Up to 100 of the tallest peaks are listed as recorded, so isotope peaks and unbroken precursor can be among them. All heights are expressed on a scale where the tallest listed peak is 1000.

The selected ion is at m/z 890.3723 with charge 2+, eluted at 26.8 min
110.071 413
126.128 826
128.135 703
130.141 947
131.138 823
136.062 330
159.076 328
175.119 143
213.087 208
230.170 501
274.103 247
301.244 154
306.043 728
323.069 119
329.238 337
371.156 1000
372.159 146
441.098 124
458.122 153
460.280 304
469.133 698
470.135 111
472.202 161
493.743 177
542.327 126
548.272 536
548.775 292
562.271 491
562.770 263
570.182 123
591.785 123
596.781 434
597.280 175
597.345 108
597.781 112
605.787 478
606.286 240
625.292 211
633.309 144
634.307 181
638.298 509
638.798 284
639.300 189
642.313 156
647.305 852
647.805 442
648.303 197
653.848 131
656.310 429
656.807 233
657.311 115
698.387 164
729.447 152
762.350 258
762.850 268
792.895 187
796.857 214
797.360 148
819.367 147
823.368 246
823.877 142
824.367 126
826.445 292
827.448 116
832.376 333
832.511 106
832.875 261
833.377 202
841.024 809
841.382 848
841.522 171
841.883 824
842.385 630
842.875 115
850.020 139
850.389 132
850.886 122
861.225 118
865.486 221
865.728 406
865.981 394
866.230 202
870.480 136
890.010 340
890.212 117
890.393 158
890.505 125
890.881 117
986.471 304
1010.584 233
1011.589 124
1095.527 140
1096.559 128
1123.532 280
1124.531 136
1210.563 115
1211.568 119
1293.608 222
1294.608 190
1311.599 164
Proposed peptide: [TMT6plex]-VMHTQC[Carbamidomethyl]HSTPDS[Phospho]A
Confidence: near certain
PTMs: a TMT 6/10/11-plex tag on the N-terminus, carbamidomethylation on C6 and phosphorylation on S12
Molecular formula: C66[13C]4H112N20[15N]O27PS2
Calculated mass: 1778.7320 Da
Matched intensity: 63%
Backbone bonds with an ion: 10 of 12
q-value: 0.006
Protein: Alpha-2-HS-glycoprotein (Ahsg, P29699)
Location: 127-139
Cleavage: one end was not made by the enzyme
Residues the ladder does not order: P10-D11, S12-A13
Identified fragments: 469.133 y4, 570.182 y5, 329.238 b1, 460.280 b2, 597.345 b3, 698.387 b4, 826.445 b5, 986.471 b6, 493.743 b6 2+, 1123.532 b7, 562.271 b7 2+, 1210.563 b8, 605.787 b8 2+, 1311.599 b9, 656.310 b9 2+, 762.350 b11 2+, 159.076 y2-H3PO4, 274.103 y3-H3PO4, 371.156 y4-H3PO4, 472.202 y5-H3PO4, 596.781 b8-H2O 2+, 1293.608 b9-H2O, 647.305 b9-H2O 2+, 796.857 b12-H3PO4 2+, 301.244 a1, 841.382 parent-H3PO4 2+, 213.087 int PD, 110.071 immonium H, 230.170 whole tag, 126.128 reporter ion, 128.135 reporter ion, 130.141 reporter ion, 131.138 reporter ion, 372.159 y4-H3PO4 13C, 470.135 y4 13C, 562.770 b7 2+ 13C, 597.280 b8-H2O 2+ 13C, 597.781 b8-H2O 2+ 13C2, 606.286 b8 2+ 13C, 647.805 b9-H2O 2+ 13C, 648.303 b9-H2O 2+ 13C2, 656.807 b9 2+ 13C, 657.311 b9 2+ 13C2, 762.850 b11 2+ 13C, 797.360 b12-H3PO4 2+ 13C, 827.448 b5 13C, 841.883 parent-H3PO4 2+ 13C, 842.385 parent-H3PO4 2+ 13C2, 1124.531 b7 13C, 1211.568 b8 13C, 1294.608 b9-H2O 13C

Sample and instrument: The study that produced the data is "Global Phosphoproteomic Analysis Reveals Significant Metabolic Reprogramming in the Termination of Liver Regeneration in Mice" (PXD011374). The biological material was derived from Mus musculus. The sample: material: liver; extract: phosphopeptides (IMAC enrichment). Proteolysis was carried out with trypsin. Instrument: Q Exactive Plus (fragmentation by HCD).